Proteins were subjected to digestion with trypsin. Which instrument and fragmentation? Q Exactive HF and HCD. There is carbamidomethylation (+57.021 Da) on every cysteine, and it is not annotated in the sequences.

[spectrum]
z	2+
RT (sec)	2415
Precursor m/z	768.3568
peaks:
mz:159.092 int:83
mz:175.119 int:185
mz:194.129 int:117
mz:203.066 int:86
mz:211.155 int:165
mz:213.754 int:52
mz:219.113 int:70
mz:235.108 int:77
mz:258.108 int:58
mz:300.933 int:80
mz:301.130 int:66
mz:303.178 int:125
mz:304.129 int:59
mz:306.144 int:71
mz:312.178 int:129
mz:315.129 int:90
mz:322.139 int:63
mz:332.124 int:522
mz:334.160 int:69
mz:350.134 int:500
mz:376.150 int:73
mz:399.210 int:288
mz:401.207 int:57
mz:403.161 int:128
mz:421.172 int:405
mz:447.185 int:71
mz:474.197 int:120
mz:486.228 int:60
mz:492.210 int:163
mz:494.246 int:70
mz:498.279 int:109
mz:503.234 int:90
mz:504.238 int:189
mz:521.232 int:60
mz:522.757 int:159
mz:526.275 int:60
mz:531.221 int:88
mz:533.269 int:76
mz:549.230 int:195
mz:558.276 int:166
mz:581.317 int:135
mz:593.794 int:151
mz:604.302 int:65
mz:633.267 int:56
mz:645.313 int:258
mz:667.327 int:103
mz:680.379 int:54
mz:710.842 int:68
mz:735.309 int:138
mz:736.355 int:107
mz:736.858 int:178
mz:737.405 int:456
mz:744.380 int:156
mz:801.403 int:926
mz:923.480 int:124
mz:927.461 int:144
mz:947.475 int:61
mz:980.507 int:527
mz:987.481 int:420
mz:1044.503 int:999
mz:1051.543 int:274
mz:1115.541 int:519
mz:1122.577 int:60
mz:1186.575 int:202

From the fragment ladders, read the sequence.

A precursor at m/z 768.3568 with charge 2+ means a neutral mass of 1534.699 Da.

y ions: C-terminus first, starting mass water plus a proton (19.018):
y1 175.119: +156.101 = R
y2 312.178: +137.059 = H
y3 399.210: +87.032 = S
y4 498.279: +99.069 = V
y5 645.313: +147.034 = M(+15.99)
y6 744.380: +99.067 = V
y7 801.403: +57.023 = G
y8 987.481: +186.078 = W
y9 1044.503: +57.022 = G
y10 1115.541: +71.038 = A
y11 1186.575: +71.034 = A
Spacing between the final y ion and MH+: 349.13 = maybe W + Y; order not shown

The b ions, taken from the N-terminus, build up from a proton (1.007):
b2 203.066: +202.059 = maybe A + M, or D + S; order not shown
b3 350.134: +147.068 = F
b4 421.172: +71.038 = A
b5 492.210: +71.038 = A
b6 549.230: +57.020 = G
b7 735.309: +186.079 = W

So far the sequence reads (202.059 Da)FAAGWGVM[Oxidation]VSHR, with masses in place of the unread parts.

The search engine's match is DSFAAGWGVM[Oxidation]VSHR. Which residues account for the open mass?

202.059 = DS (calculated 202.059)
The whole peptide comes to 1534.699 Da, against 1534.699 measured.

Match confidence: very high, 99%
Peak assignments: 159.09 is imm(W); 175.12 is y1; 203.07 is b2; 219.11 is int FA; 235.11 is int SF; 301.13 is int GWG; 306.14 is int SFA; 312.18 is y2; 322.14 is a3; 332.12 is b3-H2O; 350.13 is b3; 399.21 is y3; 401.21 is y7++; 403.16 is b4-H2O; 421.17 is b4; 474.20 is b5-H2O; 492.21 is b5; 494.25 is y8++; 498.28 is y4; 521.23 is a6; 522.76 is y9++; 526.28 is y10-CH4SO++; 531.22 is b6-H2O; 549.23 is b6; 558.28 is y10++; 581.32 is y5-CH4SO; 593.79 is y11++; 645.31 is y5; 667.33 is y12++; 680.38 is y6-CH4SO; 710.84 is y13++; 735.31 is b7; 736.36 is precursor-CH4SO++; 736.86 is precursor-CH4SO++ 13C; 737.41 is y7-CH4SO; 744.38 is y6; 801.40 is y7; 923.48 is y8-CH4SO; 980.51 is y9-CH4SO; 987.48 is y8; 1044.50 is y9; 1051.54 is y10-CH4SO; 1115.54 is y10; 1122.58 is y11-CH4SO; 1186.58 is y11